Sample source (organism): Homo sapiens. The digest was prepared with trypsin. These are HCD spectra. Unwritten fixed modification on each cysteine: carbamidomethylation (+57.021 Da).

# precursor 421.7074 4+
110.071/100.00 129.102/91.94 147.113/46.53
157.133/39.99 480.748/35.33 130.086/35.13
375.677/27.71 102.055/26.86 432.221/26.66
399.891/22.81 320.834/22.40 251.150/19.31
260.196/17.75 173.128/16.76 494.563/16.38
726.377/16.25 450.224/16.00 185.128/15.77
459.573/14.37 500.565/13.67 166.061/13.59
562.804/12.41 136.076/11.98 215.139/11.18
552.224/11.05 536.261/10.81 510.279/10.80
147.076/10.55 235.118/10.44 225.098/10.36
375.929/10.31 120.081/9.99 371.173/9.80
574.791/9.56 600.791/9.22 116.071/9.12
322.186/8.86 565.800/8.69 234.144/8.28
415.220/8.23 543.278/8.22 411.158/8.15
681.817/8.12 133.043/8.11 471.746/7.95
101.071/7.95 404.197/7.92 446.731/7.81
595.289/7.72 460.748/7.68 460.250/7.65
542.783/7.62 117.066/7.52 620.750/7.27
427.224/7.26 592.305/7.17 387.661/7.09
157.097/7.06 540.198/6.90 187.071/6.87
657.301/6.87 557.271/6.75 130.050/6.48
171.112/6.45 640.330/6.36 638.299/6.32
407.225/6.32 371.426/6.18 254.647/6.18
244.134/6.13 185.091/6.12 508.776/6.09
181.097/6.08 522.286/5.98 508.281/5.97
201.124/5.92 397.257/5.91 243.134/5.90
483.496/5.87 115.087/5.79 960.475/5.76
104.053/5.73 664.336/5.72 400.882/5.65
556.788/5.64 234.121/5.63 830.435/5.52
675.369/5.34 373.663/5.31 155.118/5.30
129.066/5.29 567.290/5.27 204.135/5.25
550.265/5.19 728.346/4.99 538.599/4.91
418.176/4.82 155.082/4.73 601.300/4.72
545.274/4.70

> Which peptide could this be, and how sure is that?
ALHSGEEPHAEEHLK [99%]

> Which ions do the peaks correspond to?
102.055 -> imm. E; 110.071 -> imm. H; 129.102 -> y(1)-H2O; 130.086 -> y(1)-NH3; 147.113 -> y(1); 157.133 -> a(2); 185.128 -> b(2); 254.647 -> y(4)-H2O++; 260.196 -> y(2); 320.834 -> y(8)+++; 322.186 -> b(3); 375.677 -> y(13)++++; 375.929 -> y(13)++++ isotope; 397.257 -> y(3); 411.158 -> HSGE internal; 432.221 -> y(7)++; 471.746 -> y(8)-H2O++; 480.748 -> y(8)++; 500.565 -> y(13)+++; 508.281 -> y(4)-H2O; 536.261 -> y(9)-H2O++; 545.274 -> y(9)++; 567.290 -> a(6); 595.289 -> b(6); 600.791 -> y(10)-H2O++; 638.299 -> y(11)++; 681.817 -> y(12)++; 726.377 -> y(6); 960.475 -> y(8)